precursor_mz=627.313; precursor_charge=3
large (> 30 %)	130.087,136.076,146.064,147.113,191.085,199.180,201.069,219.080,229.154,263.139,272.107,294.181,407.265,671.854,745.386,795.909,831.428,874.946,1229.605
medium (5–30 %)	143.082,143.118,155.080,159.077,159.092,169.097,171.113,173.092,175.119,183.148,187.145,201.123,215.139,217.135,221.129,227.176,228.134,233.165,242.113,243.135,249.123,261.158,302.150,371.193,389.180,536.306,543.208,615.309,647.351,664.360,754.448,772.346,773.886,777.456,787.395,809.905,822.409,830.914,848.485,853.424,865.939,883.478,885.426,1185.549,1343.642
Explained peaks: no assignments
Likeliest peptide: unknown

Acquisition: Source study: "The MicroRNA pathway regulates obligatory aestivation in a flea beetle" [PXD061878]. Sampled organism(s): Psylliodes chrysocephalus. Sample details: material: whole body, adult females (pool of 4). For digestion, trypsin was used. Mass spectrometer: Q Exactive. Fragmentation method: HCD.